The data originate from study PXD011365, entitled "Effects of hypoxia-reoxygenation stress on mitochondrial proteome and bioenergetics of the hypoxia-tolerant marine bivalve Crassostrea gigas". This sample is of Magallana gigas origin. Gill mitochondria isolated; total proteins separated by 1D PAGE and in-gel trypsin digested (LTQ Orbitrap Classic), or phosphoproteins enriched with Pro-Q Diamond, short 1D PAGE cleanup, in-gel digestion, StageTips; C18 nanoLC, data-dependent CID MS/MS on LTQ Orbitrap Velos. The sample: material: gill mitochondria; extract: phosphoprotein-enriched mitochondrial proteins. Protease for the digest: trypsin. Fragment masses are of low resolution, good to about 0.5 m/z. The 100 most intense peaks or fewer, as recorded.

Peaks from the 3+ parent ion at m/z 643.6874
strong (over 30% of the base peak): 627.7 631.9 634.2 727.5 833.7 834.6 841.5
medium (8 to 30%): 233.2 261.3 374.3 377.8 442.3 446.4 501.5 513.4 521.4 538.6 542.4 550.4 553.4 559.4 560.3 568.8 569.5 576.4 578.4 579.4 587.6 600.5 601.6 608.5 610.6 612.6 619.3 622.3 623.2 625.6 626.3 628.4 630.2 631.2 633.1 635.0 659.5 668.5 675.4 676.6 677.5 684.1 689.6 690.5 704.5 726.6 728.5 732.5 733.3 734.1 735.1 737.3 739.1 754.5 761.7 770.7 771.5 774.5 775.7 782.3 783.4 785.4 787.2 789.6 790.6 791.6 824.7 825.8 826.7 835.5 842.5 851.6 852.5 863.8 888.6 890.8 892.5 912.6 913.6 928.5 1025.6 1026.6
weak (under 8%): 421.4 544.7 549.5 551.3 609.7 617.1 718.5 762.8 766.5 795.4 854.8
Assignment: LADYLVVNISSPNTPGLR
ID confidence: confident, 99%
Modified residues: none
Theoretical neutral mass: 1928.0367 Da
Precursor error: +1.9 ppm
Share of listed intensity explained: 20%
Bond coverage: 9 of 17
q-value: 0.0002
Precursor neutral mass: 1928.040 Da
Assignments: y12(2+) or b12-18(2+) (627.7), y8 (841.5), y11(2+) (578.4), b6 (675.4), y7 (754.5), y14(2+) (734.1), y13(2+) (677.5), b7 (774.5), y8+i (842.5), b6+i (676.6), b5 (576.4), b9(2+) (501.5), y9 (928.5), y10(2+) (521.4), b8 (888.6), y4 (442.3), y8(2+) (421.4)